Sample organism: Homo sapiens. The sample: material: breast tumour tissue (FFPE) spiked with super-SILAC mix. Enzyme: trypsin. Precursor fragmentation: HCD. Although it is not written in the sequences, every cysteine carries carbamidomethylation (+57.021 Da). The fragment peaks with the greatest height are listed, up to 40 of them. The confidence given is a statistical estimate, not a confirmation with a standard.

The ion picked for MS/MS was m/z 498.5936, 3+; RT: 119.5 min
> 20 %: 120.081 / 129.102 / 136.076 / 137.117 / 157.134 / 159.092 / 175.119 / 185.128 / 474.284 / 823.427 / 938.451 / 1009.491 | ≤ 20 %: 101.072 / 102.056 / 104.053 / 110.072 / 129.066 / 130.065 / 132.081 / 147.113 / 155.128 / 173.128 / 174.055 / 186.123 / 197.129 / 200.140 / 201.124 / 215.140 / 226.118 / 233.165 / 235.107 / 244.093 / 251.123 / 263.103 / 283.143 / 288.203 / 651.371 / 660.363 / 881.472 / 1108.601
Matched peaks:
175.119	y1 +R
288.203	y2 +L
474.284	y3 +W
660.363	y4 +W
823.427	y5 +Y
938.451	y6 +N[Deamidated]
1009.491	y7 +A
185.128	b2 +LA
157.134	a2
244.093	AGD internal
136.076	Imm-Y
159.092	Imm-W
Proposed sequence: LAGDKAN[Deamidated]YWWLR (99%)
Calculated mass: 1492.7463 Da | Matched intensity: 41% | Bonds covered: 8 of 11 | Protein: Bifunctional purine biosynthesis protein ATIC (ATIC, P31939) | Taxon: Homo sapiens | Precursor neutral mass: 1492.759 Da | Residues the ladder does not order: L1-A2, G3-K5